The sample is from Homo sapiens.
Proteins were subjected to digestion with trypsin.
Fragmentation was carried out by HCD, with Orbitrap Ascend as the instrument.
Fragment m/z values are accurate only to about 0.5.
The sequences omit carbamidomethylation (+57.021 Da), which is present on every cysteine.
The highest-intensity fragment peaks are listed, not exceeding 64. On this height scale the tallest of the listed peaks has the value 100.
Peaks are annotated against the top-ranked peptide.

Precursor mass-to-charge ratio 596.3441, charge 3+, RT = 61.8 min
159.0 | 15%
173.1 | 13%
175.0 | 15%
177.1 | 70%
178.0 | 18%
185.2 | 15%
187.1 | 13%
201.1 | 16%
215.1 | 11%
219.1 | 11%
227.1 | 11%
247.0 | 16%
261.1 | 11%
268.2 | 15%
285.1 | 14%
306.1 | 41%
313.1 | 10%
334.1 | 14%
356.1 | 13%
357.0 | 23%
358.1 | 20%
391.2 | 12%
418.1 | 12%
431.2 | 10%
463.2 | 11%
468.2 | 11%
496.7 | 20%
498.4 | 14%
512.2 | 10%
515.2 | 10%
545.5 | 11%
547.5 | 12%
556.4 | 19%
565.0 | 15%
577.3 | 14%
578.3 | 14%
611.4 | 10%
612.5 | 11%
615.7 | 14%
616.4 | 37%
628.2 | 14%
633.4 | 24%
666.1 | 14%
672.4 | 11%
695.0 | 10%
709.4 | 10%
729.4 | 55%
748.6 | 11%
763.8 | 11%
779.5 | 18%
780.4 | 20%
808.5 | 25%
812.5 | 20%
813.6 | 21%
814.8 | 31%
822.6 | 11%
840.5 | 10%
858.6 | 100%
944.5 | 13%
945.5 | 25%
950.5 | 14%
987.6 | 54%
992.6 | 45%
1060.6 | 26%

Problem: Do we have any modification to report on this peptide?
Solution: Yes, this peptide has a heavy SILAC label on R16.

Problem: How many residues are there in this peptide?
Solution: Residues: 16.

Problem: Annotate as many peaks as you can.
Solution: 159.0 b2+ | 185.2 y1+ | 306.1 y5++ | 313.1 b4-H2O+ | 496.7 y8++ | 512.2 y4+ | 611.4 y5+ | 615.7 y10++ | 672.4 y11++ | 695.0 b13++ | 729.4 y12++ | 748.6 y6+ | 779.5 y13++ | 814.8 y14++ | 992.6 y8+

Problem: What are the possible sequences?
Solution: {"SAATLITHPFHVITLR(+10)": 0.99}

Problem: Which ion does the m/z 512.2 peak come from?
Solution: The peak at m/z 512.2 is the ion y4+, which here means the last 4 residues (ITLR), charge 1+.

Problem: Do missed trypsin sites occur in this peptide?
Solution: None present.